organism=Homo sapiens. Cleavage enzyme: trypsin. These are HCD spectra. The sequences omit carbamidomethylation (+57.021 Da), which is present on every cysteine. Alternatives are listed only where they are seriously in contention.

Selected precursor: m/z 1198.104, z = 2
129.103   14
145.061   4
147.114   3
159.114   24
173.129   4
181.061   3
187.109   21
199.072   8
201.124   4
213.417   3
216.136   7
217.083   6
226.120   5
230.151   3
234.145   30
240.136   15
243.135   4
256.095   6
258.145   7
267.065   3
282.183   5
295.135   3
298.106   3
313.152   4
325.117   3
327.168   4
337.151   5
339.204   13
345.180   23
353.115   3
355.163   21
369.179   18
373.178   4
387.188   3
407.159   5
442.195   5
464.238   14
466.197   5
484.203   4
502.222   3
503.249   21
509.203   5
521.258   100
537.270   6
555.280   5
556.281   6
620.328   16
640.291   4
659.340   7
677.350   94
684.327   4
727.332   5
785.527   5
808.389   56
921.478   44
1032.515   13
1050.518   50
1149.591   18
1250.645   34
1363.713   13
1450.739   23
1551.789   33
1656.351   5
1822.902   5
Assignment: SVLGSEN[+0.9840]GVTSLTVELMGVGTESK
Match confidence: very strong, 99%
Modified residues: deamidation on N7
Formula: C100H171N25O40S
Cleavages seen: 16 of 23
Order not fixed by the main ion series: S1-V2, L3-E6, N7-V9, T21-E22
Identified fragments: 147.114 = y1 +K | 234.145 = y2 +S | 464.238 = y4 +TE | 521.258 = y5 +G | 620.328 = y6 +V | 677.350 = y7 +G | 808.389 = y8 +M | 921.478 = y9 +L | 1050.518 = y10 +E | 1149.591 = y11 +V | 1250.645 = y12 +T | 1363.713 = y13 +L | 1450.739 = y14 +S | 1551.789 = y15 +T | 1822.902 = y18 +N[+0.9840]GV | 187.109 = b2 +SV | 129.103 = y1-H2O | 216.136 = y2-H2O | 345.180 = y3-H2O | 503.249 = y5-H2O | 659.340 = y7-H2O | 1032.515 = y10-H2O | 282.183 = b3-H2O | 339.204 = b4-H2O | 555.280 = b6-H2O | 727.332 = b8-H2O | 159.114 = a2 | 145.061 = internal GS | 173.129 = internal VT-CO | 199.072 = internal SE-H2O | 201.124 = internal VT | 217.083 = internal SE | 240.136 = internal LGS-H2O | 243.135 = internal EL | 258.145 = internal LGS | 387.188 = internal LGSE